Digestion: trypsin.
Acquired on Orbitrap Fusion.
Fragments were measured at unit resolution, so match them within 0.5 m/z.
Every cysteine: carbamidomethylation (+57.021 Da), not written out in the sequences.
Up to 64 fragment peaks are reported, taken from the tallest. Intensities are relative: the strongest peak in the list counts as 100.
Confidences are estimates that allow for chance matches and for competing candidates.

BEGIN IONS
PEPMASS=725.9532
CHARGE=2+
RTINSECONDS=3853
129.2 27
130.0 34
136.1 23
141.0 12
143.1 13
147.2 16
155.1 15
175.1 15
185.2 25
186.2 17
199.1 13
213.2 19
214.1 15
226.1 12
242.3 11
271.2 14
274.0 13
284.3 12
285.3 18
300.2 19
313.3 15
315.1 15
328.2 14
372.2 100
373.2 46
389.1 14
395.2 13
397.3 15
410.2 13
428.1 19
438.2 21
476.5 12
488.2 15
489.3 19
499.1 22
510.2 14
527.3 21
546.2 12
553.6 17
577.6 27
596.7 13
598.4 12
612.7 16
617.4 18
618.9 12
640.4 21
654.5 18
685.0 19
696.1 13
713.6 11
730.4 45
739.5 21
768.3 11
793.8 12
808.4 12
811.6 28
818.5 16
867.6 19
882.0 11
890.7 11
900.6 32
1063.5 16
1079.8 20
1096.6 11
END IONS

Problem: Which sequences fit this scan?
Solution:
  KADLVIGAVLVPGAK (almost certain)

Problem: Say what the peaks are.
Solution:
- 147.2: y1
- 372.2: y4
- 811.6: y9
- 315.1: b3
- 428.1: b4
- 527.3: b5
- 640.4: b6
- 768.3: b8
- 867.6: b9
- 1079.8: b11
- 129.2: y1-H2O
- 410.2: b4-H2O
- 510.2: b5-NH3

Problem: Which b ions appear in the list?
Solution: b3, b4, b5, b6, b8, b9 and b11.

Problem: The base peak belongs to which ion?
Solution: Peak at m/z 372.2, assigned y4: the last 4 residues (PGAK), charge 1+.

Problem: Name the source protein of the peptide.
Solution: Alanine dehydrogenase (ald, A0QVQ8), residues 231 to 245.